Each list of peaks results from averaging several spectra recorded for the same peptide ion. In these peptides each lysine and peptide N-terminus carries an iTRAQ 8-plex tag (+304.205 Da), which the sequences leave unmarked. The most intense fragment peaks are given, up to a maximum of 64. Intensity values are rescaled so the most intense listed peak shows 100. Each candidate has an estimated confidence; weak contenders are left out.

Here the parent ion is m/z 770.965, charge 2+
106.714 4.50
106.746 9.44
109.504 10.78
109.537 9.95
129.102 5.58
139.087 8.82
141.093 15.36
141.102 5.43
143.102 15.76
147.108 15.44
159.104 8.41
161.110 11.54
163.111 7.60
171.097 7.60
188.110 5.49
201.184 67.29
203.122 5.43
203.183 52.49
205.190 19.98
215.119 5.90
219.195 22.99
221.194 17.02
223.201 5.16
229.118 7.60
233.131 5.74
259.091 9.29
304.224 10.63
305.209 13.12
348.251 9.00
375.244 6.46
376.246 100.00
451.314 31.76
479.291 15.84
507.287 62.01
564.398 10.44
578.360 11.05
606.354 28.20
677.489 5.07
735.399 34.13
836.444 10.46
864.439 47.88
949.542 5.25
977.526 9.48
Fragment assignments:
y1: 451.314
y2: 564.398
y3: 677.489
b1: 376.246
b2: 507.287
b3: 606.354
b4: 735.399
b5: 864.439
b6: 977.526
a1: 348.251
a2: 479.291
a3: 578.360
a5: 836.444
int VE: 229.118
int EE: 259.091
cleaved tag: 305.209
Proposed peptide: AMVEELLK
Probability: 99%
Theoretical neutral mass: 1539.9156 Da
Matched intensity: 53%
Backbone bonds with an ion: 7 of 7
Stretches of unproven order: none

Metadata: Derived from Arabidopsis thaliana. MS2 fragmentation method: HCD.